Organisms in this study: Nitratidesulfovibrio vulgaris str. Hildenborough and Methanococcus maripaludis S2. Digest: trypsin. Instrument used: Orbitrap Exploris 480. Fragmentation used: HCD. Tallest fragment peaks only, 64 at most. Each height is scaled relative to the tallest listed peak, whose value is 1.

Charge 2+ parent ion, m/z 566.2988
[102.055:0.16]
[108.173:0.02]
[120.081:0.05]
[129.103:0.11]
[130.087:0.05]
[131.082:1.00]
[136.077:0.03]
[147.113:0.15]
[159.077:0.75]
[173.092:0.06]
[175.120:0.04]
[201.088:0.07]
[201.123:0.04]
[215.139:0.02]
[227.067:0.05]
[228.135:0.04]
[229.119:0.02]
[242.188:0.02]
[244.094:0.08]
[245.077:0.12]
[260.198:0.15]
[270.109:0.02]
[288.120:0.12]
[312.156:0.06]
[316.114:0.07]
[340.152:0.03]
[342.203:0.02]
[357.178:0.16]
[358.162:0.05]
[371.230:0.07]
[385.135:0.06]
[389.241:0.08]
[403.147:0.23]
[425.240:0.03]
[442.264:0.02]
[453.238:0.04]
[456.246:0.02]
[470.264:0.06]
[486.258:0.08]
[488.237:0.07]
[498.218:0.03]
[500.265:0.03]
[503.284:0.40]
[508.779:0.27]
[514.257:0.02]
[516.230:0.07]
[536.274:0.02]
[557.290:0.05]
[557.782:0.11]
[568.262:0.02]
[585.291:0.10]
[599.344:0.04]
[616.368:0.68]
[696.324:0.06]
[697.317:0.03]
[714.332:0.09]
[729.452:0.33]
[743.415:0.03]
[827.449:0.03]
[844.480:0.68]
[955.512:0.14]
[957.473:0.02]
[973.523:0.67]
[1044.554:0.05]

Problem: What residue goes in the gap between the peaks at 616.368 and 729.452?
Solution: The gap equals 113.084 and corresponds to leucine or isoleucine (L/I), which has a residue mass of 113.084.

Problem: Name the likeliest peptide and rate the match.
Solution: SAEDILNEIK (confidence 0.99)

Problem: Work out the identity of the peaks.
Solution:
immonium E 102.055
y1-H2O 129.103
y1-NH3 130.087
a2 131.082
y1 147.113
b2 159.077
AE-CO internal 173.092
AE internal 201.088
DI-CO internal 201.123
ED-H2O internal 227.067
LN internal 228.135
DI internal 229.119
y2-H2O 242.188
NE internal 244.094
ED internal 245.077
y2 260.198
b3-H2O 270.109
b3 288.120
AED internal 316.114
EDI-H2O internal 340.152
DIL internal 342.203
LNE internal 357.178
EDI internal 358.162
y3-H2O 371.230
b4-H2O 385.135
y3 389.241
b4 403.147
DILN internal 456.246
ILNE internal 470.264
y4-NH3 486.258
a5 488.237
b5-H2O 498.218
y4 503.284
b5 516.230
precursor-H2O(2+) 557.290
precursor-NH3(2+) 557.782
y5-NH3 599.344
y5 616.368
y6 729.452
y7-NH3 827.449
y7 844.480
y8-H2O 955.512
y8 973.523
y9 1044.554